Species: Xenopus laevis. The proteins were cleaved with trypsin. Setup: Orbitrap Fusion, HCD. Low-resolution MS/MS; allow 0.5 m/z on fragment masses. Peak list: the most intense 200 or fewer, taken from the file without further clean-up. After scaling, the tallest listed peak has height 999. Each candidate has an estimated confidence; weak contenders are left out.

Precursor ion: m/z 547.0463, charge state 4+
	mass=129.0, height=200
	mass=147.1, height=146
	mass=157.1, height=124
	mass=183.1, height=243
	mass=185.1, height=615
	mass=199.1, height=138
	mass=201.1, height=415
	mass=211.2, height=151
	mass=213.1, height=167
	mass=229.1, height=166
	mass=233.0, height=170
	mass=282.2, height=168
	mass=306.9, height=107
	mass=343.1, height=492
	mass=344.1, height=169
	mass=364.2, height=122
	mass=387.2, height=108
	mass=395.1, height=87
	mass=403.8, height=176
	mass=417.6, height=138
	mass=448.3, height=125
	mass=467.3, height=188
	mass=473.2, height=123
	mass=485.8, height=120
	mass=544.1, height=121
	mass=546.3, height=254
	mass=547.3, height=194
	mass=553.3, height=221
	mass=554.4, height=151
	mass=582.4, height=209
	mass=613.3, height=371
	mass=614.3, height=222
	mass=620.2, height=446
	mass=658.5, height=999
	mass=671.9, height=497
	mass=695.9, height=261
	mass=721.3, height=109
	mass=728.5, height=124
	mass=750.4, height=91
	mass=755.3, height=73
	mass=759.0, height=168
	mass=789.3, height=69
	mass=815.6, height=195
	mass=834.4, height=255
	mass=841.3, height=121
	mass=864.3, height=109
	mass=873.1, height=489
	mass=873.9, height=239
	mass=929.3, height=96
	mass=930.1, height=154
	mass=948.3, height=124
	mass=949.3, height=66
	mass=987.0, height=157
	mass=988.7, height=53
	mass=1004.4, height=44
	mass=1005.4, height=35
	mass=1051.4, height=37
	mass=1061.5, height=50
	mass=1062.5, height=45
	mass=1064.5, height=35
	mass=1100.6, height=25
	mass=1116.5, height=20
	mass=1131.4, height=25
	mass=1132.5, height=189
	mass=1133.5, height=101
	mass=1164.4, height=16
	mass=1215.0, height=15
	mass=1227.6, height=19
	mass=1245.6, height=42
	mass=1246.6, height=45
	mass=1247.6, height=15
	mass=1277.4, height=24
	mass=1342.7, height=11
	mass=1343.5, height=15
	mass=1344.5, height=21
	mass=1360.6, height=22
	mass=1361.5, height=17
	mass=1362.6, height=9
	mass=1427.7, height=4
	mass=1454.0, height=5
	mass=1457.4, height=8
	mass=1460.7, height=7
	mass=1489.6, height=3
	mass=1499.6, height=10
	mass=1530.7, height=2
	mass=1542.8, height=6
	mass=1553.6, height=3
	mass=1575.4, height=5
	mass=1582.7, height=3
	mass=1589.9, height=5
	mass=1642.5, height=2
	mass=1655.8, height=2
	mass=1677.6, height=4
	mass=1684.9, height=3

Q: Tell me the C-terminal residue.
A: Arginine (R)

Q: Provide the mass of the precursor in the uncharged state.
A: 2184.156 Da, calculated as (m/z − 1.00728) × 4.

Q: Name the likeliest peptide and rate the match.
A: VLDLDLFREDKGGNPELVR (99%)

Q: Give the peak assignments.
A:
y1-18 157.1
a2 185.1
b2 213.1
y6^2 364.2
y3 387.2
y9^2 485.8
y14^3 544.1
y15^3 582.4
y5 613.3
y16^3 620.2
y17^3 658.5
y13^2 759.0
y14^2 815.6
y8 841.3
y15^2 873.1
y16^2 929.3
y17^2 987.0

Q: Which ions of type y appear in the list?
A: y3, y5, y6, y8, y9, y13, y14, y15, y16 and y17.

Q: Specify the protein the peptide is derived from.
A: Serine--tRNA ligase, cytoplasmic (sars1.S, A0A1L8H748), residues 2 to 20.